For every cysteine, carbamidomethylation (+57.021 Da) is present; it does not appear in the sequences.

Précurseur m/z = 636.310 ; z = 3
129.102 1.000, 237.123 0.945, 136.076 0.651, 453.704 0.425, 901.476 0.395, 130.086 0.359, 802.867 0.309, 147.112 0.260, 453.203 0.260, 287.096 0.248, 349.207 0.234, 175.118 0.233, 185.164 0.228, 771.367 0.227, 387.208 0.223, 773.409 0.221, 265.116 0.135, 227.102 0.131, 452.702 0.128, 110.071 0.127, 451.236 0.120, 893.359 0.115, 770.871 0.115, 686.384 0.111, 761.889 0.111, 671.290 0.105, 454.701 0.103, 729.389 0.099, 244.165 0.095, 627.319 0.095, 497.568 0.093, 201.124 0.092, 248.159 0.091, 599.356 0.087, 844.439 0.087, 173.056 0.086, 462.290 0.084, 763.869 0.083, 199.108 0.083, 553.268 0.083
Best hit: N[Deamidated]GNYEKEGLGASSHITTK (98%)
Modifications: deamidation on N1; Molecular formula: C80H127N23O31; Calculated monoisotopic mass: 1905.9068 Da; Bond coverage: 13 of 17; Protein: GDNF family receptor alpha-1 (GFRA1, P56159); Precursor neutral mass: 1905.908 Da; Residues whose order the peaks leave open: N1-G2, E5-G8
Interpreted peaks: 110.071 is imm(H) | 129.102 is y(1)-H2O | 130.086 is y(1)-NH3 | 136.076 is imm(Y) | 147.112 is y(1) | 173.056 is b(2) | 248.159 is y(2) | 287.096 is b(3) | 349.207 is y(3) | 387.208 is y(7)^2 | 451.236 is y(9)^2 | 462.290 is y(4) | 599.356 is y(5) | 686.384 is y(6) | 729.389 is y(14)^2 | 773.409 is y(7) | 844.439 is y(8) | 893.359 is b(8) | 901.476 is y(9)

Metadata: Taxonomy: Homo sapiens. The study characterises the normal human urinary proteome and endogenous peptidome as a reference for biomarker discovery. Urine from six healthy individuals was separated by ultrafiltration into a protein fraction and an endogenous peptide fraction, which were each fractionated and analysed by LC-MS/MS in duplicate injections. Sample conditions: material: urine; clinical group: healthy; extract: protein fraction (ultrafiltration retentate, digested); fraction: fraction 6; method: LC-MS/MS, Q Exactive. Spectra were acquired by HCD fragmentation.